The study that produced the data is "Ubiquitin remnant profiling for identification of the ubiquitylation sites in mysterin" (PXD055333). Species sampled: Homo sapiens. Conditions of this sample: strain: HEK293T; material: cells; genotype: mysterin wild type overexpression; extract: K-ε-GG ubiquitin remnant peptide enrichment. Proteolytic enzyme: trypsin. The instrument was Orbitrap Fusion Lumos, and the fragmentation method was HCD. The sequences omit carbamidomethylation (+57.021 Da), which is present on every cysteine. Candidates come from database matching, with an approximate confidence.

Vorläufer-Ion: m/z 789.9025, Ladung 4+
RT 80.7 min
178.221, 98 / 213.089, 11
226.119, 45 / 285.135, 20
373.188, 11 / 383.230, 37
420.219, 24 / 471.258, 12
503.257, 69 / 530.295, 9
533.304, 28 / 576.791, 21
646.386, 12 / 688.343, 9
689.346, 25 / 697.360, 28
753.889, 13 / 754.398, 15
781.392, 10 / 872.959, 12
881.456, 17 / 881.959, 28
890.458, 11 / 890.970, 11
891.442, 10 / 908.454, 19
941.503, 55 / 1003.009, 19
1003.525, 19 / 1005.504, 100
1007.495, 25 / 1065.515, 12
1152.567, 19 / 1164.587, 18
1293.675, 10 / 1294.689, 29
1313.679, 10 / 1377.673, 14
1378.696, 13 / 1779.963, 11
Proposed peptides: {"GTLK[GG]GHNGWVTQIATTPQFPDM[Oxidation]ILSASR": "90%"}
Mods: a diglycine remnant of ubiquitin on K4 and oxidation on M22
Molecular formula: C138H218N40O43S
Calculated monoisotopic mass: 3155.5822 Da
Precursor mass error: -0.4 ppm
Intensity explained: 65%
Cleavages seen: 11 of 27
Source protein: Small ribosomal subunit protein RACK1 (RACK1, P63244)
Location: 9-36
Species: Homo sapiens
Stretches of unproven order: G1-W9, T11-Q12, A14-T16, P17-Q18, D21-M22, S25-R28
Annotation: PQ internal (226.12); PQF internal (373.19); y4+ (420.22); y9-CH4SO++ (471.26); y9++ (503.26); y5+ (533.30); y10++ (576.79); y6+ (646.39); b12-H2O++ (688.34); y12++ (689.35); b12++ (697.36); b13++ (753.89); y14-H2O++ (781.39); b16-H2O++ (881.46); b16-NH3++ (881.96); b16++ (890.46); y8+ (908.45); y9-CH4SO+ (941.50); b18++ (1003.01); y9+ (1005.50); b9+ (1065.52); y10+ (1152.57); b10+ (1164.59); y12-CH4SO+ (1313.68); y12+ (1377.67)